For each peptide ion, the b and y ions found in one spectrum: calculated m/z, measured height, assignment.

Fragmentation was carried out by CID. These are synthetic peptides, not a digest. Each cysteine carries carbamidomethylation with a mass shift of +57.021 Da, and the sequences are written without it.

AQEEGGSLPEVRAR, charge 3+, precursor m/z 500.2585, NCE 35
(200.103 90) b2+
(329.146 30) b3+
(364.214 20) y6++
(420.756 10) y7++
(458.188 20) b4+
(464.272 20) y8++
(492.783 40) y9++
(521.294 120) y10++
(585.815 120) y11++
(650.336 999) y12++

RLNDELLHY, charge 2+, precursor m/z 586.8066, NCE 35
(273.158 20) y4++
(319.140 260) y2+
(432.224 40) y3+
(496.270 769) b8++
(499.262 260) b4+
(545.308 30) y4+
(628.305 70) b5+
(674.351 150) y5+
(741.389 140) b6+
(854.473 999) b7+
(991.532 20) b8+

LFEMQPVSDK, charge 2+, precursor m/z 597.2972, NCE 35
(261.160 310) b2+
(262.140 70) y2+
(349.172 160) y3+
(390.202 210) b3+
(467.221 30) y8++
(521.243 130) b4+
(540.755 140) y9++
(545.293 659) y5+
(649.301 250) b5+
(673.352 240) y6+
(804.392 430) y7+
(845.423 140) b7+
(932.455 30) b8+
(933.435 999) y8+
(1047.482 20) b9+
(1080.503 50) y9+

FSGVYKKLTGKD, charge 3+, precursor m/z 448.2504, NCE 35
(134.045 10) y1+
(235.108 150) b2+
(267.150 20) y5++
(292.129 30) b3+
(319.161 30) y3+
(331.198 70) y6++
(391.198 40) b4+
(395.245 20) y7++
(405.729 30) b7++
(420.209 170) y4+
(462.271 40) b8++
(476.777 190) y8++
(526.311 60) y9++
(533.293 110) y5+
(541.306 60) b10++
(554.822 999) y10++
(598.338 739) y11++
(605.353 100) b11++
(661.388 30) y6+
(682.356 20) b6+
(810.451 20) b7+

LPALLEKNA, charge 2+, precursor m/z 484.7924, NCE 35
(204.098 50) y2+
(211.144 100) b2+
(282.181 190) b3+
(332.193 70) y3+
(344.205 20) y6++
(379.724 40) y7++
(383.247 10) b7++
(395.265 220) b4+
(428.250 999) y8++
(440.269 90) b8++
(461.235 230) y4+
(508.349 120) b5+
(574.320 320) y5+
(637.392 110) b6+
(687.404 140) y6+
(758.441 280) y7+
(765.487 250) b7+
(855.493 100) y8+
(879.530 20) b8+

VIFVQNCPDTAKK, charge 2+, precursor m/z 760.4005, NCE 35
(275.208 23) y2+
(330.190 23) y6++
(346.245 45) y3+
(360.228 227) b3+
(410.205 45) y7++
(447.293 204) y4+
(459.297 114) b4+
(467.227 23) y8++
(531.256 68) y9++
(562.320 68) y5+
(580.790 250) y10++
(587.355 91) b5+
(654.324 999) y11++
(659.372 409) y6+
(687.348 136) b12++
(701.398 136) b6+
(710.866 250) y12++
(819.403 227) y7+
(861.429 182) b7+
(933.446 477) y8+
(958.482 68) b8+
(1061.504 386) y9+
(1073.508 45) b9+
(1160.573 182) y10+
(1245.593 91) b11+
(1307.641 136) y11+
(1373.688 91) b12+

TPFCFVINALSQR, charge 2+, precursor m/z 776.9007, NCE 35
(303.178 57) y2+
(346.176 86) b3+
(390.210 471) y3+
(503.294 285) y4+
(506.207 114) b4+
(524.301 29) y9++
(574.331 271) y5+
(604.316 57) y10++
(653.275 143) b5+
(677.850 143) y11++
(688.374 999) y6+
(726.377 285) y12++
(752.344 342) b6+
(801.458 999) y7+
(865.428 257) b7+
(900.526 657) y8+
(979.471 71) b8+
(1047.595 699) y9+
(1050.508 86) b9+
(1163.592 200) b10+
(1207.625 328) y10+
(1250.624 29) b11+
(1354.694 157) y11+
(1378.682 14) b12+

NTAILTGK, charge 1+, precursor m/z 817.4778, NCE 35
(287.135 380) b3+
(305.182 500) y3+
(400.219 779) b4+
(418.266 999) y4+
(513.303 380) b5+
(531.350 460) y5+
(602.387 350) y6+
(614.351 350) b6+
(671.372 140) b7+
(703.435 150) y7+

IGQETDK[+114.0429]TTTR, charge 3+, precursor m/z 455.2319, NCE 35
(171.113 80) b2+
(175.119 80) y1+
(189.111 30) y3++
(239.635 40) y4++
(276.167 80) y2+
(299.171 80) b3+
(360.704 440) y5++
(377.214 490) y3+
(418.217 260) y6++
(428.214 210) b4+
(443.717 969) b7++
(468.741 260) y7++
(478.262 470) y4+
(494.241 90) b8++
(529.262 50) b5+
(533.262 160) y8++
(544.765 20) b9++
(595.288 100) b10++
(597.291 230) y9++
(625.802 999) y10++
(644.289 120) b6+
(720.400 10) y5+
(886.427 10) b7+

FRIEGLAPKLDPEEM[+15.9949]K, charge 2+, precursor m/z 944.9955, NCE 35
(294.148 13) y2+
(423.191 13) y3+
(546.303 80) b4+
(587.295 13) y10++
(649.286 586) y5+
(716.409 40) b6+
(764.313 80) y6+
(787.446 160) b7+
(798.425 373) b14++
(871.461 27) y15++
(877.397 27) y7+
(1012.594 53) b9+
(1102.545 80) y9+
(1125.678 80) b10+
(1173.582 27) y10+
(1240.705 999) b11+
(1343.688 40) y12+
(1466.800 40) b13+
(1595.843 27) b14+

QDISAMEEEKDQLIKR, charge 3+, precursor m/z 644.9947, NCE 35
(244.093 34) b2+
(303.214 69) y2+
(329.224 138) y5++
(357.177 34) b3+
(386.737 69) y6++
(416.298 69) y3+
(450.785 172) y7++
(515.246 207) b5+
(529.382 69) y4+
(579.828 207) y9++
(581.258 69) b10++
(644.349 69) y10++
(657.441 172) y5+
(709.869 689) y11++
(745.388 551) y12++
(772.468 103) y6+
(788.904 999) y13++
(845.446 689) y14++
(902.959 103) y15++
(904.372 34) b8+

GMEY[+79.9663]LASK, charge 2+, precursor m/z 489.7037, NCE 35
(147.113 10) y1+
(189.069 200) b2+
(234.145 90) y2+
(305.182 60) y3+
(318.112 50) b3+
(395.673 140) y6++
(418.266 80) y4+
(461.193 110) y7++
(561.141 60) b4+
(661.296 310) y5+
(674.226 40) b5+
(745.263 140) b6+
(790.338 999) y6+
(832.295 60) b7+

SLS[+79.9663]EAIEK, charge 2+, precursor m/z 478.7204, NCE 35
(147.113 70) y1+
(201.123 370) b2+
(230.642 10) y4++
(276.155 140) y2+
(295.163 20) y5++
(368.122 50) b3+
(378.662 50) y6++
(389.239 130) y3+
(435.204 220) y7++
(460.277 559) y4+
(497.164 10) b4+
(568.201 60) b5+
(589.319 90) y5+
(681.286 40) b6+
(756.318 999) y6+
(810.328 80) b7+